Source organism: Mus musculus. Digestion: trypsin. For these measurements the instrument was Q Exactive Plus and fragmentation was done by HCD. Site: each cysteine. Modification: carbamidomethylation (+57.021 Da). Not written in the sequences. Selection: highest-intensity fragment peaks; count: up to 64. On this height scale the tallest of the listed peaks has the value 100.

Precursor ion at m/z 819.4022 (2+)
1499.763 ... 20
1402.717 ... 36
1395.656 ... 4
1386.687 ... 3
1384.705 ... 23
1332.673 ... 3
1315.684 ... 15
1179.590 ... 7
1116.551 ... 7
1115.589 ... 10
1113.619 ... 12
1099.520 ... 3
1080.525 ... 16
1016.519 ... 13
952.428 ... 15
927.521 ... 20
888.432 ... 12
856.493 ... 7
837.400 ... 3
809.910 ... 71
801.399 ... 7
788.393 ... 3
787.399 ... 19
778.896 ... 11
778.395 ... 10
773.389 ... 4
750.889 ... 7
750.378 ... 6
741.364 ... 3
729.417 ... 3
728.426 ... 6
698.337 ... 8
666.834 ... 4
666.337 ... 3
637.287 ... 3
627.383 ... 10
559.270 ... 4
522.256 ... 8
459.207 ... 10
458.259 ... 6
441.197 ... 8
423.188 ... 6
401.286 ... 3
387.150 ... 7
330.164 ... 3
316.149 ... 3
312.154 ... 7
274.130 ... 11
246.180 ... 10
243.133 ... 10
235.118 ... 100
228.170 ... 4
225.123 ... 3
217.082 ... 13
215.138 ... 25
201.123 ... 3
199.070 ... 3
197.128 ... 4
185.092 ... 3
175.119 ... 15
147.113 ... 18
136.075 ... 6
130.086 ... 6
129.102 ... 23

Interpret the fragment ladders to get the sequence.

For the precursor at m/z 819.4022 in charge state 2+, the neutral mass is 1636.790 Da.

We read the y series from the C-terminus, starting from water plus a proton (19.018):
y1 147.113: +128.095 = K
y2 246.180: +99.067 = V
y4 522.256: +276.076 = a gap consistent with E + M(+15.99)
y5 637.287: +115.031 = D
y6 750.378: +113.091 = L/I
y7 837.400: +87.022 = S
y8 952.428: +115.028 = D
y9 1080.525: +128.097 = K
y10 1179.590: +99.065 = V
y12 1395.656: +216.066 = a gap consistent with D + T, or E + S
What remains between the final y ion and the whole peptide (MH+)? 242.14 = a gap consistent with E + L/I, or K + N

From the N-terminus, the b series, with one proton (1.007) as its origin:
b2 243.133: +242.126 = a gap consistent with E + L/I, or K + N
b3 330.164: +87.031 = S
b4 459.207: +129.043 = E
b? 801.399: +342.192 = a gap consistent with R + W
b? 888.432: +87.033 = S
b? 1116.551: +228.119 = a gap consistent with D + L/I, or E + V

These steps get as far as <242.126>SEVKDSLD<276.076>VK, leaving the gaps open. I and L are not distinguished.

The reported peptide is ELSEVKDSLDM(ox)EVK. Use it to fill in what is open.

242.126: EL, 242.127 by calculation
276.076: M(ox)E, 276.078 by calculation
The peptide's calculated mass is 1636.787 Da.

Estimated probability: 99%
Assignments: 147.11 = y_1, 246.18 = y_2, 522.26 = y_4, 637.29 = y_5, 750.38 = y_6, 837.40 = y_7, 952.43 = y_8, 1080.53 = y_9, 1179.59 = y_10, 1395.66 = y_12, 698.34 = y_12(2+), 243.13 = b_2, 330.16 = b_3, 459.21 = b_4, 801.40 = b_7, 888.43 = b_8, 1116.55 = b_10, 129.10 = y_1-H2O, 130.09 = y_1-NH3, 228.17 = y_2-H2O, 458.26 = y_4-CH4SO, 1016.52 = y_9-CH4SO, 1115.59 = y_10-CH4SO, 666.34 = y_12-CH4SO(2+), 225.12 = b_2-H2O, 312.15 = b_3-H2O, 441.20 = b_4-H2O, 1099.52 = b_10-NH3, 215.14 = a_2, 787.40 = parent-CH4SO(2+), 316.15 = int(SEV), 666.83 = y_12-CH4SO(2+) iso1
Probable co-eluting peptide: HPSSDSVAQTPELLR [z=2] - 175.12 = y_1, 235.12 = b_2, 401.29 = y_3, 627.38 = y_5, 728.43 = y_6, 927.52 = y_8, 1113.62 = y_10, 1315.68 = y_12, 1402.72 = y_13, 1499.76 = y_14